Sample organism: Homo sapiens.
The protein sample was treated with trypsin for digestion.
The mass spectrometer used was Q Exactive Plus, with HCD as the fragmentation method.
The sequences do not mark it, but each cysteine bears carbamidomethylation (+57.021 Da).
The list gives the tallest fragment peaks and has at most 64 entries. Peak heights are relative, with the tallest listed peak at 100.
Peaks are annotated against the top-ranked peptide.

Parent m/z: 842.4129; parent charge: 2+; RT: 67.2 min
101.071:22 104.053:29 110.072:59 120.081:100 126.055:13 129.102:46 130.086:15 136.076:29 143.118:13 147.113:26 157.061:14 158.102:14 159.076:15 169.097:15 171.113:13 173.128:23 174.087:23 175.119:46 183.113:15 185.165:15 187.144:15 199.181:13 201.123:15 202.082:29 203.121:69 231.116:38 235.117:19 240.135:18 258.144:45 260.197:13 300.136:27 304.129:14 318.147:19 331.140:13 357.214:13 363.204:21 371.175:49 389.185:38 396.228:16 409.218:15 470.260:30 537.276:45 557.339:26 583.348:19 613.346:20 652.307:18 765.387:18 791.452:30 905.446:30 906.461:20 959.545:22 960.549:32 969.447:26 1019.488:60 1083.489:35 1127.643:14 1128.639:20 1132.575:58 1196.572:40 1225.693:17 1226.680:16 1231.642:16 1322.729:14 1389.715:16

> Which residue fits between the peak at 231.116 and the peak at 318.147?
They sit 87.031 apart, and that matches serine (S) (residue mass 87.032).

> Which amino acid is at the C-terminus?
Arginine [R].

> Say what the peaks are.
175.119: y1 +R
409.218: y3 +SF
537.276: y4 +Q
652.307: y5 +D
765.387: y6 +L
969.447: y8 +GM[+15.9949]
1083.489: y9 +N
1196.572: y10 +L
231.116: b2 +MV
318.147: b3 +S
389.185: b4 +A
905.446: y8-CH4SO
1019.488: y9-CH4SO
1132.575: y10-CH4SO
1231.642: y11-CH4SO
1389.715: y13-CH4SO
300.136: b3-H2O
371.175: b4-H2O
203.121: a2
240.135: int(VSA-H2O)
258.144: int(VSA)
357.214: int(VSAV)
101.071: immonium Q
104.053: immonium M
120.081: immonium F

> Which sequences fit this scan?
MVSAVLNGM[+15.9949]LDQSFR
Match confidence: firm
Not ruled out: n/a

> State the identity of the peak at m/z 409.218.
The ion at m/z 409.218 is y3, corresponding to the last 3 residues (SFR), charge 1+.

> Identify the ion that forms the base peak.
The ion immonium F gives the peak at m/z 120.081; it corresponds to the immonium ion of phenylalanine.

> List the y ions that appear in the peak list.
y1, y3, y4, y5, y6, y8, y9 and y10.

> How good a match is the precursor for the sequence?
Theoretical m/z 842.4133; mass error -0.5 ppm.